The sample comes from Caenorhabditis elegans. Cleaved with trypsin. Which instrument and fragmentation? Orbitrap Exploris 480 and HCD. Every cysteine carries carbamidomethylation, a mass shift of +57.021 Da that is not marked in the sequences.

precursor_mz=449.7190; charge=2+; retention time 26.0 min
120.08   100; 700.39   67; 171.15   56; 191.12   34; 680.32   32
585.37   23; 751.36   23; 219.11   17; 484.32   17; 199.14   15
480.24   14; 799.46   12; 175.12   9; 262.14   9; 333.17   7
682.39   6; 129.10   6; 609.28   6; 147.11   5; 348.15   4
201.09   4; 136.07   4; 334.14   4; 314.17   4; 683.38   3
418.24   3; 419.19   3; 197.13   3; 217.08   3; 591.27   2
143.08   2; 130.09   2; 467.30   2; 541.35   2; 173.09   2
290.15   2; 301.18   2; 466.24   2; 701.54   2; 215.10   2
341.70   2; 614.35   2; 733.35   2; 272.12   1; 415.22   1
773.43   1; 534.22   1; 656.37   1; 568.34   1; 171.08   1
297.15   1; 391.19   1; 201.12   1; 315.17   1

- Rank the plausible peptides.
  FAAEFADK (firm, 99%)

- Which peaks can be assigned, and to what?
  immonium F 120.08
y(1)-H2O 129.10
y(1)-NH3 130.09
int. AA 143.08
y(1) 147.11
int. AE-CO 173.09
a(2) 191.12
int. AE 201.09
b(2) 219.11
y(2) 262.14
int. AAE 272.12
b(3) 290.15
y(3)-H2O 315.17
y(3) 333.17
int. FAD 334.14
int. AEF 348.15
b(4) 419.19
y(4) 480.24
y(5)-H2O 591.27
y(5) 609.28
y(6) 680.32
y(7)-H2O 733.35
y(7) 751.36

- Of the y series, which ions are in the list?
  y1, y2, y3, y4, y5, y6 and y7.